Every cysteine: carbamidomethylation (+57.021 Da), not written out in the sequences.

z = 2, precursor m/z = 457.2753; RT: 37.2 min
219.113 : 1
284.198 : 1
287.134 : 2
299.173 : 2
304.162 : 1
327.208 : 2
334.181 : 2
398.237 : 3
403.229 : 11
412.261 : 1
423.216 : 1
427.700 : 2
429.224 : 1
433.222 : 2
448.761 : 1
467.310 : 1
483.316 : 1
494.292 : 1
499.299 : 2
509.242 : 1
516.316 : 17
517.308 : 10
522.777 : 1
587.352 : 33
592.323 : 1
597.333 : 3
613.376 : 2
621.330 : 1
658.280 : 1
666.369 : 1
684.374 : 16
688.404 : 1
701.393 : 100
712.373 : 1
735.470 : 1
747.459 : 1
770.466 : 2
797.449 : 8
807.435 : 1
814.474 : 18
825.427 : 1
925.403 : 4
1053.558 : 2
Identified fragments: 304.162 -> y2 +ER, 403.229 -> y3 +V, 516.316 -> y4 +L, 587.352 -> y5 +A, 701.393 -> y6 +N, 814.474 -> y7 +L, 327.208 -> b3 +VLN, 398.237 -> b4 +A, 287.134 -> y2-17, 684.374 -> y6-17, 797.449 -> y7-17, 494.292 -> b5-17, 448.761 -> p-17^2, 284.198 -> internal-ALV, 299.173 -> internal-LNA
Peptide call: VLNALVER
Probability: 0.99
Modifications: none | Theoretical neutral mass: 912.5393 Da | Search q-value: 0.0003 | Cleavage: one end was not made by the enzyme

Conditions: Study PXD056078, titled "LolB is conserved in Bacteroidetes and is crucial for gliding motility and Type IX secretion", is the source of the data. The biological material was derived from Flavobacterium johnsoniae. Digestion of the proteins employed trypsin. The instrument used was timsTOF Pro.